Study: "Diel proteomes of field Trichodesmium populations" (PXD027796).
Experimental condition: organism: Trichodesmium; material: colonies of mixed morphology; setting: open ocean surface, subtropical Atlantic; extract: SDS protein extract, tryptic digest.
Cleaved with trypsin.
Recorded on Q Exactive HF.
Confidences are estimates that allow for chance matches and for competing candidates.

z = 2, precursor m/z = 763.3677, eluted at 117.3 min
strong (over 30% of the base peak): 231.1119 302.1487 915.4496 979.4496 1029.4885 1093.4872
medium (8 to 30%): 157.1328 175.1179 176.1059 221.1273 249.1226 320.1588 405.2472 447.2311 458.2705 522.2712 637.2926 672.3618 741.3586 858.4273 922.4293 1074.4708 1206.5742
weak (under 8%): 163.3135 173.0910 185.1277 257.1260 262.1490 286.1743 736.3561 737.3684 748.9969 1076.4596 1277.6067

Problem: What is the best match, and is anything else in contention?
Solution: FTALNGGEVDM(ox)LSR
P(correct): 0.99

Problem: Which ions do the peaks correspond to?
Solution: [(157.1328, "internal AL-CO"), (173.0910, "internal TA"), (175.1179, "y1"), (185.1277, "internal AL"), (221.1273, "a2"), (231.1119, "b2-H2O"), (249.1226, "b2"), (262.1490, "y2"), (286.1743, "internal TAL"), (302.1487, "b3-H2O"), (320.1588, "b3"), (458.2705, "y4-CH4SO"), (522.2712, "y4"), (637.2926, "y5"), (672.3618, "y6-CH4SO"), (736.3561, "y6"), (858.4273, "y8-CH4SO"), (915.4496, "y9-CH4SO"), (922.4293, "y8"), (979.4496, "y9"), (1029.4885, "y10-CH4SO"), (1076.4596, "y10-NH3"), (1093.4872, "y10"), (1206.5742, "y11"), (1277.6067, "y12")]